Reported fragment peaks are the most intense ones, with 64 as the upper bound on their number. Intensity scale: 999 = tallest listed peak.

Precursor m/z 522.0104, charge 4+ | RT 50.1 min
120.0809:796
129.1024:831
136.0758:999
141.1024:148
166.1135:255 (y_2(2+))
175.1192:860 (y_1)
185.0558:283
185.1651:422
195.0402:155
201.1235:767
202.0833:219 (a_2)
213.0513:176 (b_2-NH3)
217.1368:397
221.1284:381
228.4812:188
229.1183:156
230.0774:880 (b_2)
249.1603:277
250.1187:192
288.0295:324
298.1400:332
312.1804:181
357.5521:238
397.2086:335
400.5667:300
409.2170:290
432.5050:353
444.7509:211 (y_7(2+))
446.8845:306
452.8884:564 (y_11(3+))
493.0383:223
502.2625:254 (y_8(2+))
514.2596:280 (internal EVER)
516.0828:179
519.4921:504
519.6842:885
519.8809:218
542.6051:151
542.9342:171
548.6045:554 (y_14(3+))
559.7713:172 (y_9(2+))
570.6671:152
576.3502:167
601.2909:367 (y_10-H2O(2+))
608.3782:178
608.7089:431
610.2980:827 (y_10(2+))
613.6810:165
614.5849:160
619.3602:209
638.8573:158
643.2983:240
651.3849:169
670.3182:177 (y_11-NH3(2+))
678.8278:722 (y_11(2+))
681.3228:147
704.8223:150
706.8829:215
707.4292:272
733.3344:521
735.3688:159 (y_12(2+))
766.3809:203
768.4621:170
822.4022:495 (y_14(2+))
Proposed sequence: DNLVSSIHTDDSLEVERR (confidence 0.99)
Share of listed intensity explained: 33%; Bond coverage: 10 of 17; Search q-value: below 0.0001; Protein: Zinc finger MYM-type protein 4 (ZMYM4, Q5VZL5); Residues: 99-116; Protein's organism: Homo sapiens; Stretches of unproven order: D1-N2, L3-V4, S12-E16

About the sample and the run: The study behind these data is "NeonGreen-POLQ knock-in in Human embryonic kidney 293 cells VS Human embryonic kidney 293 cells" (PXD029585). organism=Homo sapiens. Conditions of this sample: strain: HEK-293T; material: nuclear extract; extract: mNeonGreen-Trap immunoprecipitation. Digestion: trypsin. Fragmentation by HCD; spectra measured on Orbitrap Exploris 480.